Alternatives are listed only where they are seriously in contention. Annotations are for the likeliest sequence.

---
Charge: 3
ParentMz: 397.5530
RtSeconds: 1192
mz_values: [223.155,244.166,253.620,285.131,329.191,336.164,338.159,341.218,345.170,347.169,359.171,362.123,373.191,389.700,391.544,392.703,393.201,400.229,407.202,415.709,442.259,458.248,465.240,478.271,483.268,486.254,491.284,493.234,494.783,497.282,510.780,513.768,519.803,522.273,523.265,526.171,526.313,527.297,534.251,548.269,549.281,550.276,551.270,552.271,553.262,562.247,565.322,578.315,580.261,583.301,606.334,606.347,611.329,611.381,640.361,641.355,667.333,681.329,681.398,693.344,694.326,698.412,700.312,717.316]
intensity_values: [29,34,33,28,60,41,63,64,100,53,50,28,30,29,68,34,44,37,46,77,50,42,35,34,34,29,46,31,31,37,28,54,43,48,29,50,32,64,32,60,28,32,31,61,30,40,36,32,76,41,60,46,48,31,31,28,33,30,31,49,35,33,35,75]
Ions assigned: 611.381 [y5] | 698.412 [y6] | 527.297 [y9^2] | 493.234 [b4] | 580.261 [b5] | 717.316 [b6] | 359.171 [b6^2] | 415.709 [b7^2] | 681.398 [y6-NH3] | 483.268 [y8-NH3^2] | 338.159 [b3-H2O] | 562.247 [b5-H2O] | 513.768 [b9-H2O^2] | 552.271 [a5] | 391.544 [precursor-H2O^3]
Assignment: HAFHSHILTK (90%)
Modifications: none; Molecular formula: C55H83N17O13; Theoretical neutral mass: 1189.6356 Da; Bond coverage: 5 of 9; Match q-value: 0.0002; Protein match: Large ribosomal subunit protein bL35 (rpmI, A0A076IW80); Residues: 26-35; Protein's organism: Phocaeicola dorei; Residues the ladder does not order: A2-H4, L8-K10

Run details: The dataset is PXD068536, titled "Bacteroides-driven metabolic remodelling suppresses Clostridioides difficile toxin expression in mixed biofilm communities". This sample is of Phocaeicola dorei CL02T00C15 origin. Sample conditions: strain: CL02T00C15; medium: SAB+ broth. The digesting enzyme was trypsin. Tandem mass spectra were obtained on timsTOF Pro.